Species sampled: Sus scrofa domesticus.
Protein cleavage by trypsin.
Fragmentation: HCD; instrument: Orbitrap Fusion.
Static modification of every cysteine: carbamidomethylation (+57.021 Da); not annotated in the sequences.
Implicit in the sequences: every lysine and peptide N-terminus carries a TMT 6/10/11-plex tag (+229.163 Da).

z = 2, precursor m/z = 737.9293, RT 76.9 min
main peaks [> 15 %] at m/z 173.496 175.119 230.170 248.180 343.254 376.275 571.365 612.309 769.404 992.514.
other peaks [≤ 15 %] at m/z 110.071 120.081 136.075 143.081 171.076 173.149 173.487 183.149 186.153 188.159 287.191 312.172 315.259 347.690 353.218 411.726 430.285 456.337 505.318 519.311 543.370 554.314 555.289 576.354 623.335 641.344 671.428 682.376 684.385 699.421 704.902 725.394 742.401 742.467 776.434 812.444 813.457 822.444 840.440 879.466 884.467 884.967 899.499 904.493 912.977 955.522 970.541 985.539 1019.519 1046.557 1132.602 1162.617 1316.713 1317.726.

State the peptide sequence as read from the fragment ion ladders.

Precursor m/z 737.9293, charge 2+, neutral mass 1473.844 Da.

y series, C-terminal end first, starting from the mass of water plus a proton (19.018):
y1 376.275: +357.257 = K(+229.16)
y2 505.318: +129.043 = E
y3 576.354: +71.036 = A
y5 776.434: +200.080 = tentatively A + E, order unknown
y6 904.493: +128.059 = Q
y7 1019.519: +115.026 = D
y8 1132.602: +113.083 = L/I
The gap from the last y ion to the whole peptide (MH+) is 342.25, which corresponds to L/I with the terminal +229.16

The b-ion series, read from the N-terminus, with a start of 1.007 (one proton):
b1 343.254: +342.247 = L/I with the terminal +229.16
b2 456.337: +113.083 = L/I
b3 571.365: +115.028 = D
b4 699.421: +128.056 = Q
b6 899.499: +200.078 = tentatively A + E, order unknown
b7 970.541: +71.042 = A
Interval from the last b ion to the full peptide (MH+ less H2O): 486.30 = tentatively E + K(+229.16), order unknown

Reading, N- to C-terminus: LLDQ(200.078 Da)AEK (unresolved stretches are given as masses). Any L could be I.

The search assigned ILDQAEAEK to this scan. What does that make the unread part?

Gap 200.078 -> AE (200.080)
The whole peptide comes to 1473.844 Da, against 1473.844 measured.

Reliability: 99%
Peak annotations:
m/z 230.170: tag ion
m/z 315.259: a1
m/z 343.254: b1
m/z 376.275: y1
m/z 456.337: b2
m/z 505.318: y2
m/z 543.370: a3
m/z 571.365: b3
m/z 576.354: y3
m/z 671.428: a4
m/z 699.421: b4
m/z 776.434: y5
m/z 899.499: b6
m/z 904.493: y6
m/z 970.541: b7
m/z 1019.519: y7
m/z 1132.602: y8